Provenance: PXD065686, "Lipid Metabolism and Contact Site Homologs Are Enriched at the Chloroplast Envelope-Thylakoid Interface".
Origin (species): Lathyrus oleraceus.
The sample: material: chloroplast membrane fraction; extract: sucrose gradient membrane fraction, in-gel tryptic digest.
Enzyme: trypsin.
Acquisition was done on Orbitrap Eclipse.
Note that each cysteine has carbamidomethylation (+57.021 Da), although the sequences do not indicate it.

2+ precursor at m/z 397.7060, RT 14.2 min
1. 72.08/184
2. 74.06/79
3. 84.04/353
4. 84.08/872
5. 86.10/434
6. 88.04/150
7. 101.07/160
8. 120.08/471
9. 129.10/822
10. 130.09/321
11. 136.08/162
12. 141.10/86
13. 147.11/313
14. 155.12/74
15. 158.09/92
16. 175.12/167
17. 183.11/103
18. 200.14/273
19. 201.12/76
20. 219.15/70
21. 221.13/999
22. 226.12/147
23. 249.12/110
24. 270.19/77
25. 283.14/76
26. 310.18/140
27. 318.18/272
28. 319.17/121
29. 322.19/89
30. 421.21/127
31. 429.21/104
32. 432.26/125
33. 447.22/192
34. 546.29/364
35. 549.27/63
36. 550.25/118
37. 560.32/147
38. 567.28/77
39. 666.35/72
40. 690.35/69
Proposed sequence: TFVEGNK
Est. probability: 0.99
Modified residues: none
Molecular formula: C35H55N9O12
Mass error: +0.5 ppm
Taxon: Pisum sativum
Measured neutral mass: 793.397 Da
Stretches of unproven order: T1-F2, G5-N6
Annotation:
  72.08 imm V
  74.06 a1
  84.04 imm E-H2O
  84.08 imm K-NH3
  120.08 imm F
  129.10 y1-H2O
  130.09 y1-NH3
  147.11 y1
  221.13 a2
  249.12 b2
  318.18 y3
  429.21 y4-H2O
  447.22 y4
  546.29 y5